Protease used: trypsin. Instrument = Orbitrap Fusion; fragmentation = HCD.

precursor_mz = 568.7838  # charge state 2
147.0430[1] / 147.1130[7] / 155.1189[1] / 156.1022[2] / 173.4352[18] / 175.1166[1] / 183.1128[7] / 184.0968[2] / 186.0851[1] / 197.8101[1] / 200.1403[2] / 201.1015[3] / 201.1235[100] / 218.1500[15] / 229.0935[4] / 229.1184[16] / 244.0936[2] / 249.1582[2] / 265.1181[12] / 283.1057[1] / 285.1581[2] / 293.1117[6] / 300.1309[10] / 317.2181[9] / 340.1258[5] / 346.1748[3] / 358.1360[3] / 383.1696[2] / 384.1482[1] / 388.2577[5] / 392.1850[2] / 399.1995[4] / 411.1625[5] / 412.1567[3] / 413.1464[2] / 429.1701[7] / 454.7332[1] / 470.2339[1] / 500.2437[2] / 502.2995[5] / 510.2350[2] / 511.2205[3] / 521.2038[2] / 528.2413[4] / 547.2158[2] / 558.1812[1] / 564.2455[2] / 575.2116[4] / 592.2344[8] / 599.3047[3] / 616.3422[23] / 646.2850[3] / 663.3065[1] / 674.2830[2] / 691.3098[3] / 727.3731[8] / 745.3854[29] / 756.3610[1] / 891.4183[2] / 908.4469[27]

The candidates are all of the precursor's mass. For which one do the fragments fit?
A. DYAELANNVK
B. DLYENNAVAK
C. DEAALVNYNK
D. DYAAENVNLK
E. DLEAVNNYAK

Candidate B, DLYENNAVAK. Matched b and y fragment ions: 2 for A, 10 for B, 3 for C, 1 for D and 6 for E.

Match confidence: confident
Peak labels: {"147.1130": "y1+", "200.1403": "y2-H2O+", "201.1235": "a2+", "218.1500": "y2+", "229.0935": "int(NN)", "229.1184": "b2+", "244.0936": "int(EN)", "265.1181": "int(YE-CO)", "285.1581": "int(NAV)", "293.1117": "int(YE)", "300.1309": "int(NNA)", "317.2181": "y3+", "340.1258": "int(ENN-H2O)", "358.1360": "int(ENN)", "388.2577": "y4+", "392.1850": "b3+", "399.1995": "int(NNAV)", "429.1701": "int(ENNA)", "502.2995": "y5+", "521.2038": "int(YENN)", "616.3422": "y6+", "727.3731": "y7-H2O+", "745.3854": "y7+", "891.4183": "y8-NH3+", "908.4469": "y8+"}